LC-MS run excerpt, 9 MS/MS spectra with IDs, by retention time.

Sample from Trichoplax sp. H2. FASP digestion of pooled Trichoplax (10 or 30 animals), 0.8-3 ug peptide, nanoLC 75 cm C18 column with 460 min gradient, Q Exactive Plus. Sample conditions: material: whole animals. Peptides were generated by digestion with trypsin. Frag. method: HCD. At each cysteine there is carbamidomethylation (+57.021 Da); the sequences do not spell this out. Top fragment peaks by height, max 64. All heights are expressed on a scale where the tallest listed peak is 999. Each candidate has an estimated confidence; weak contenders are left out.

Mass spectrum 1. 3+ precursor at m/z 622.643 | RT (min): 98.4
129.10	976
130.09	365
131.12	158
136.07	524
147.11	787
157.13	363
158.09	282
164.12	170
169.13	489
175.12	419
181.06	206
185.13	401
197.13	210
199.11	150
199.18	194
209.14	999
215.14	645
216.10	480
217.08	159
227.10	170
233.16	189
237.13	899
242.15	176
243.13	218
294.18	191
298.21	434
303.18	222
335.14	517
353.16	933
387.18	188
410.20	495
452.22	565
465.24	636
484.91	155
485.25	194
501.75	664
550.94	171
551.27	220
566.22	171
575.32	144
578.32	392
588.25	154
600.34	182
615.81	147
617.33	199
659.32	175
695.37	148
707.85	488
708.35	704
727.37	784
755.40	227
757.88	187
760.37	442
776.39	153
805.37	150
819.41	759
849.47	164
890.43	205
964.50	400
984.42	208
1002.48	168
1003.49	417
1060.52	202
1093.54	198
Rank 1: SQHVPSHEDGTIIGNFK
Reliability: 0.99
Other candidates: -
PTMs: none
Bonds covered: 13 of 16
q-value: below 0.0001
Observed mass: 1864.907 Da
Fragment matches: [(129.10, "y1-18"), (130.09, "y1-17"), (147.11, "y1"), (216.10, "b2"), (294.18, "y2"), (335.14, "b3-18"), (353.16, "b3"), (387.18, "b7(2+)"), (452.22, "b4"), (465.24, "y4"), (550.94, "y15(3+)"), (551.27, "y15(3+) isotope"), (578.32, "y5"), (588.25, "b11(2+)"), (615.81, "y11(2+)"), (659.32, "y12(2+)"), (707.85, "y13(2+)"), (708.35, "y13(2+) isotope"), (849.47, "y8"), (964.50, "y9"), (1093.54, "y10")]

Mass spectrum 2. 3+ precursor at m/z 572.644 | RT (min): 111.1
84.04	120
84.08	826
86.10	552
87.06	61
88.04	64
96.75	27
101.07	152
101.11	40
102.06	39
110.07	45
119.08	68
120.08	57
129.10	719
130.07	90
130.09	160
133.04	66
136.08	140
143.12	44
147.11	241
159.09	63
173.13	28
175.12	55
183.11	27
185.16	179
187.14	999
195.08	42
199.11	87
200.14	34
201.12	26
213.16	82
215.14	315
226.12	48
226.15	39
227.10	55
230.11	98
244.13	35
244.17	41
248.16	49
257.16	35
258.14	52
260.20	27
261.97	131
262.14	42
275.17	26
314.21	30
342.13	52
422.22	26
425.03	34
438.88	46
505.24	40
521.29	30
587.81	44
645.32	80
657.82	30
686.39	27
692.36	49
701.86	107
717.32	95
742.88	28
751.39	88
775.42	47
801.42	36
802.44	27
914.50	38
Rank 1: TLVLDTNANKEELQK
Reliability: 0.90
Other candidates: -
PTMs: none
Bonds covered: 6 of 14
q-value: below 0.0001
Observed mass: 1714.910 Da
Fragment matches: [(84.04, "imm. E-18"), (84.08, "imm. K-17"), (86.10, "imm. L/I"), (87.06, "imm. N"), (88.04, "imm. D"), (101.07, "imm. Q"), (101.11, "imm. K"), (102.06, "imm. E"), (129.10, "y1-18"), (130.09, "y1-17"), (147.11, "y1"), (187.14, "a2"), (215.14, "b2"), (257.16, "y2-18"), (258.14, "y2-17"), (275.17, "y2"), (314.21, "b3"), (587.81, "y10(2+)"), (645.32, "y11(2+)"), (701.86, "y12(2+)"), (742.88, "y13-17(2+)"), (751.39, "y13(2+)")]

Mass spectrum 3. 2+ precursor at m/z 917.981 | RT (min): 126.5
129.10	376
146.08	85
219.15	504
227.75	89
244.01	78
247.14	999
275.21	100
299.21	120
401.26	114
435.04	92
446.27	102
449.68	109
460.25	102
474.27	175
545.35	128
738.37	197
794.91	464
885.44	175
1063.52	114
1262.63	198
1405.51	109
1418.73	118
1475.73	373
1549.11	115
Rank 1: VFIGGVAQNTSEDEIKK
Reliability: 0.90
Other candidates: -
PTMs: none
Bonds covered: 7 of 16
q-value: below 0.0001
Observed mass: 1833.947 Da
Fragment matches: [(129.10, "y1-18"), (219.15, "a2"), (247.14, "b2"), (275.21, "y2"), (446.27, "a5"), (474.27, "b5"), (738.37, "y14(2+)"), (794.91, "y15(2+)"), (1063.52, "y9"), (1262.63, "y11"), (1418.73, "y13"), (1475.73, "y14")]

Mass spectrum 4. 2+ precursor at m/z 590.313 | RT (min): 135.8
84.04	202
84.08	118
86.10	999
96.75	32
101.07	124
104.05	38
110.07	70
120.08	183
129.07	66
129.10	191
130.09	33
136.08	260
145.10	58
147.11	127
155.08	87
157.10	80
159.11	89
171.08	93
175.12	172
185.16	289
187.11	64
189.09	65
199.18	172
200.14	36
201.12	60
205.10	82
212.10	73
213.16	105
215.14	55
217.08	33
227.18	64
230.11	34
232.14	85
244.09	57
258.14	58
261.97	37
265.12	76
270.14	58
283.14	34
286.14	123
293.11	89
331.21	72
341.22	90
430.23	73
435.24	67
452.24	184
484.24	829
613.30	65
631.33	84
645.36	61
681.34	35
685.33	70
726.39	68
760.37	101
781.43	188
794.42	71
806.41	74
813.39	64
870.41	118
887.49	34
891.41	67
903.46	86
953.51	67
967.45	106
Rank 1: VLPGGAM(+15.99)LYSR
Reliability: 0.99
Other candidates: -
PTMs: oxidation on M7
Bonds covered: 5 of 10
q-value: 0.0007
Observed mass: 1178.611 Da
Fragment matches: [(86.10, "imm. L/I"), (101.07, "GA-28 internal"), (104.05, "imm. M"), (129.07, "GA internal"), (136.08, "imm. Y"), (155.08, "PG internal"), (175.12, "y1"), (185.16, "a2"), (212.10, "PGG internal"), (213.16, "b2"), (283.14, "PGGA internal"), (452.24, "y9-64(2+)"), (484.24, "y9(2+)"), (685.33, "y5"), (806.41, "y8-64"), (813.39, "y7"), (870.41, "y8"), (903.46, "y9-64"), (967.45, "y9")]

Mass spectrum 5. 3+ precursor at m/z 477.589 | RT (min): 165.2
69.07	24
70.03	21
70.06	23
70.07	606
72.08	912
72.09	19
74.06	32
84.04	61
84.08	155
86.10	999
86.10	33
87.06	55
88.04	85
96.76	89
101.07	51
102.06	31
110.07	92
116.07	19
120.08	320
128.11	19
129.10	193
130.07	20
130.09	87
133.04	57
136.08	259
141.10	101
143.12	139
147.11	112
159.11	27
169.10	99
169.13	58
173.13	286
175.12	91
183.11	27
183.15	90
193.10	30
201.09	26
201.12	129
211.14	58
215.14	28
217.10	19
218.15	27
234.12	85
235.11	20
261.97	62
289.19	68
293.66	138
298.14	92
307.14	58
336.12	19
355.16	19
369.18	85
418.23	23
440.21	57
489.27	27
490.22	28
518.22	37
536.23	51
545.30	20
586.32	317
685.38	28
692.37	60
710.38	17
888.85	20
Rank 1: TVGYDPIVPAEAAK
Reliability: 0.99
Other candidates: -
PTMs: none
Bonds covered: 9 of 13
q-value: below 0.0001
Observed mass: 1429.745 Da
Fragment matches: [(70.07, "imm. P"), (72.08, "imm. V"), (74.06, "y1(2+)"), (84.04, "imm. E-18"), (84.08, "imm. K-17"), (86.10, "imm. L/I"), (88.04, "imm. D"), (102.06, "imm. E"), (129.10, "y1-18"), (130.09, "y1-17"), (136.08, "imm. Y"), (141.10, "PA-28 internal"), (147.11, "y1"), (169.10, "PA internal"), (173.13, "a2"), (183.11, "b2-18"), (183.15, "PI-28 internal"), (201.09, "AE internal"), (201.12, "b2"), (211.14, "PI internal"), (218.15, "y2"), (289.19, "y3"), (293.66, "y6(2+)"), (298.14, "PAE internal"), (336.12, "GYD internal"), (369.18, "PAEA internal"), (418.23, "y4"), (440.21, "PAEAA internal"), (489.27, "y5"), (536.23, "b5"), (586.32, "y6"), (685.38, "y7")]

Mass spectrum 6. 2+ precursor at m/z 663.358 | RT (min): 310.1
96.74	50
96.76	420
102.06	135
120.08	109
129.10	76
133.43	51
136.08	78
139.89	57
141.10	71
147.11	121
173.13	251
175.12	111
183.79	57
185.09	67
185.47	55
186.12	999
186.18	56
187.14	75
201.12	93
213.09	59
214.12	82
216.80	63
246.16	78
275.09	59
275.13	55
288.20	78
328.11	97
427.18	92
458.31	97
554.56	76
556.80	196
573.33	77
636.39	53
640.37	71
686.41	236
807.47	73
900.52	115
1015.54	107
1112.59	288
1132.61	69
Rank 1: NVPDDVLDLVAR
Reliability: 0.99
Other candidates: -
PTMs: none
Bonds covered: 8 of 11
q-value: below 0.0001
Observed mass: 1324.701 Da
Fragment matches: [(175.12, "y1"), (185.09, "PD-28 internal"), (186.12, "a2"), (213.09, "PD internal"), (214.12, "b2"), (246.16, "y2"), (328.11, "PDD internal"), (458.31, "y4"), (556.80, "y10(2+)"), (573.33, "y5"), (686.41, "y6"), (900.52, "y8"), (1015.54, "y9"), (1112.59, "y10")]

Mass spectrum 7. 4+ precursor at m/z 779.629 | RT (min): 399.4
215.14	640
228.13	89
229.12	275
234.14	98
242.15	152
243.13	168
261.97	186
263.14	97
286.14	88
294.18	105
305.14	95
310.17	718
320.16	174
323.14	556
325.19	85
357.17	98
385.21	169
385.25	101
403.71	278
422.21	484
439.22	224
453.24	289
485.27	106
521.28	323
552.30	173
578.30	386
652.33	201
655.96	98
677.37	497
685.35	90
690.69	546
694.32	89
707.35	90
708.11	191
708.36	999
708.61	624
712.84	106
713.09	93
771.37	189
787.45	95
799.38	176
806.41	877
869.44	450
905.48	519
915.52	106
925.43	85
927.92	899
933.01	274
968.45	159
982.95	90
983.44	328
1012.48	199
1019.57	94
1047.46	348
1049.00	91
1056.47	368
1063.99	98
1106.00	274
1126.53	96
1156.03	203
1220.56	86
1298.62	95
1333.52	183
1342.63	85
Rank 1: GHQVVGVEVVEQPCHDFFQENKIEYK
Reliability: 0.99
Other candidates: -
PTMs: only the fixed ones
Bonds covered: 13 of 25
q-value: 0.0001
Observed mass: 3114.487 Da
Fragment matches: [(215.14, "IE-28 internal"), (228.13, "QV internal"), (229.12, "VE internal"), (243.13, "IE internal"), (286.14, "GVE internal"), (305.14, "b3-18"), (310.17, "y2"), (323.14, "b3"), (357.17, "VEQ internal"), (385.21, "VGVE internal"), (403.71, "b8(2+)"), (422.21, "b4"), (439.22, "y3"), (453.24, "b9(2+)"), (485.27, "ENKI internal"), (521.28, "b5"), (552.30, "y4"), (578.30, "b6"), (677.37, "b7"), (799.38, "y12(2+)"), (806.41, "b8"), (905.48, "b9"), (927.92, "y14(2+)"), (982.95, "y15-18(2+)"), (983.44, "y15-17(2+)"), (1047.46, "y16-18(2+)"), (1056.47, "y16(2+)"), (1106.00, "y17(2+)")]

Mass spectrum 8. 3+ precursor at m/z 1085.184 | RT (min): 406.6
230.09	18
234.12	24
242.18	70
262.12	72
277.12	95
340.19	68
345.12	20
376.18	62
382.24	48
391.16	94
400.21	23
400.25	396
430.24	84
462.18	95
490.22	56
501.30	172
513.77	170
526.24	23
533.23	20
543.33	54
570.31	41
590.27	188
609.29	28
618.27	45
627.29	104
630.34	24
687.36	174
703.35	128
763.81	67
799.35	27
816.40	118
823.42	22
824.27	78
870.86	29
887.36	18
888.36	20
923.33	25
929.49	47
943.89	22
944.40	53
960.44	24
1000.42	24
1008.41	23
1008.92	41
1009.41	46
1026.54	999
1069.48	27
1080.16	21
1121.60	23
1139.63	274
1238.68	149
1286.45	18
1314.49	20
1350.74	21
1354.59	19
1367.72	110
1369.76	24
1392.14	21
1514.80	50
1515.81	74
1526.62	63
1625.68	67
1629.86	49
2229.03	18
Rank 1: IKGPFCPCSCFGDVNFEVLPLEGETPVGK
Reliability: 0.99
Other candidates: -
PTMs: only the fixed ones
Bonds covered: 17 of 28
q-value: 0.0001
Observed mass: 3252.530 Da
Fragment matches: [(234.12, "NF-28 internal"), (242.18, "b2"), (262.12, "NF internal"), (277.12, "FE internal"), (340.19, "PLE internal"), (345.12, "PCS internal"), (376.18, "FEV internal"), (382.24, "y4-18"), (391.16, "NFE internal"), (400.25, "y4"), (430.24, "KGPF internal"), (462.18, "GPFC internal"), (490.22, "VNFE internal"), (501.30, "y5"), (513.77, "y10(2+)"), (526.24, "PLEGE internal"), (543.33, "b5"), (570.31, "y11(2+)"), (627.29, "PLEGET internal"), (630.34, "y6"), (687.36, "y7"), (703.35, "b6"), (763.81, "b13(2+)"), (816.40, "y8"), (929.49, "y9"), (943.89, "b16(2+)"), (960.44, "b8"), (1008.41, "b17(2+)"), (1026.54, "y10"), (1121.60, "y11-18"), (1139.63, "y11"), (1238.68, "y12"), (1367.72, "y13"), (1514.80, "y14"), (1515.81, "y14 isotope"), (1526.62, "b13"), (1625.68, "b14")]

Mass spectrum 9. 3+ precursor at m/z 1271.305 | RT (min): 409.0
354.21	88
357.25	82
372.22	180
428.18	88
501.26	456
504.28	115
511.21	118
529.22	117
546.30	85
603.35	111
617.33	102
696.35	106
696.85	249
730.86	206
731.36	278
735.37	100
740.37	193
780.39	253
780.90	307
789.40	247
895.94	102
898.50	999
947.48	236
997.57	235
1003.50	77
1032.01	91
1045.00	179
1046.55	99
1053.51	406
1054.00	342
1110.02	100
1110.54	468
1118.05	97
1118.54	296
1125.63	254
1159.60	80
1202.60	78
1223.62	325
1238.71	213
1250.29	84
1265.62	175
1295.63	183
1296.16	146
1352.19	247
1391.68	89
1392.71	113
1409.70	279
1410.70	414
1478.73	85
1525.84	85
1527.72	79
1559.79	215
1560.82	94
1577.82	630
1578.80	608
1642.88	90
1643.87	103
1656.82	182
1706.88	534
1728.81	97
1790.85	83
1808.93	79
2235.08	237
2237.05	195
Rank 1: SGKVEPHSFTHLASVPDTNTPSLWIYTQDVM(+15.99)IPK
Reliability: 0.90
Other candidates: -
PTMs: oxidation on M31
Bonds covered: 14 of 33
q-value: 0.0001
Observed mass: 3810.893 Da
Fragment matches: [(354.21, "b4-18"), (357.25, "y3"), (372.22, "b4"), (428.18, "PDTN internal"), (501.26, "b5"), (504.28, "y4"), (529.22, "PDTNT internal"), (603.35, "y5"), (696.35, "b13(2+)"), (730.86, "b14-18(2+)"), (731.36, "b14-17(2+)"), (735.37, "b7"), (780.39, "b15-18(2+)"), (780.90, "b15-17(2+)"), (789.40, "b15(2+)"), (895.94, "y15-17(2+)"), (947.48, "y8"), (1003.50, "y17-17(2+)"), (1045.00, "b20-17(2+)"), (1053.51, "b20(2+)"), (1110.54, "y9"), (1118.05, "y19(2+)"), (1202.60, "y21-17(2+)"), (1223.62, "y10"), (1265.62, "parent-17(3+)"), (1391.68, "y11-18"), (1409.70, "y11"), (1410.70, "y11 isotope"), (1478.73, "b14"), (1559.79, "b15-18"), (1642.88, "y14-64"), (1656.82, "b16-18"), (1706.88, "y14"), (2235.08, "y19")]